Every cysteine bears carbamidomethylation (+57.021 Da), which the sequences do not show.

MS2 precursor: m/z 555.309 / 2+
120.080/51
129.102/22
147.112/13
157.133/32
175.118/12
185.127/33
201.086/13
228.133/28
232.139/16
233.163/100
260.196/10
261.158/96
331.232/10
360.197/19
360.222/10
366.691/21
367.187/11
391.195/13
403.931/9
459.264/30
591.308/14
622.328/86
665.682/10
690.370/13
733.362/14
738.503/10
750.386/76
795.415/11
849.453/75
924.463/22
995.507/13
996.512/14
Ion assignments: 175.118 (y1 +R), 232.139 (y2 +G), 360.197 (y3 +Q), 459.264 (y4 +V), 622.328 (y5 +Y), 750.386 (y6 +Q), 849.453 (y7 +V), 996.512 (y8 +F), 261.158 (b2 +LF), 360.222 (b3 +V), 733.362 (y6-NH3), 233.163 (a2), 228.133 (int(VQ)), 391.195 (int(VQY)), 120.080 (imm. F)
Peptide call: LFVQYVQGR
Certainty: near certain
Alternatives: none in contention
PTMs: none
Calculated monoisotopic mass: 1108.6029 Da
Bond coverage: 8 of 8
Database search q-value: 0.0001

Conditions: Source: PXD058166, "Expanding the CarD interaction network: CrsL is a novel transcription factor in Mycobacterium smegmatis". The sample was obtained from Mycolicibacterium smegmatis. Recorded for this sample: material: cells; genotype: ApeB-FLAG; treatment: anhydrotetracycline induction; dose: 10 ng/mL anhydrotetracycline; time: stationary phase (24 h); medium: Middlebrook 7H9 with 0.2% glycerol and 0.05% Tween 80; extract: anti-FLAG immunoprecipitation eluate. Protease: trypsin. Tandem mass spectra were obtained on Orbitrap Fusion Lumos by means of HCD fragmentation.